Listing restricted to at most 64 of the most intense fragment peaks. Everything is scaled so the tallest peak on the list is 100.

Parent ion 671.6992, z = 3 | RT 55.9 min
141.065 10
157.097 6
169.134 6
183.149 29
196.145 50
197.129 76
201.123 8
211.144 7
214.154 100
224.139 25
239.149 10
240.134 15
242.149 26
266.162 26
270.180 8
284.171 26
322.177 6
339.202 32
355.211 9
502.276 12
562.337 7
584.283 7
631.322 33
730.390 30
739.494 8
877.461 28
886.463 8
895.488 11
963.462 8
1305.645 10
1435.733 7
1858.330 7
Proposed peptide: QLPLQKAEDLFVEFAHK, confident, 99%
Calculated monoisotopic mass: 2012.0731 Da
Precursor mass error: +1.3 ppm
Protein match: Spectrin alpha chain, erythrocytic 1 (SPTA1, P02549)
Taxon: Homo sapiens
Precursor neutral mass: 2012.076 Da
Marked peaks:
a2	214.154
y5	631.322
b3	339.202
y6	730.390
int(LP-CO)	183.149
y7	877.461
y2	284.171
y2-H2O	266.162
b2	242.149
b2-H2O	224.139
y4	502.276
y11	1305.645
y3	355.211
y15²⁺	886.463
b5-H2O	562.337
int(LP)	211.144
b3-NH3	322.177

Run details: This one is from Homo sapiens. Sample conditions: material: lung tissue; clinical group: adjacent non-tumor lung; method: label-free LC-MS/MS, Q Exactive, basic reversed-phase fractionation; fraction: bRPLC fraction 08. The peptides come from proteins digested with trypsin. The method of fragmentation was HCD.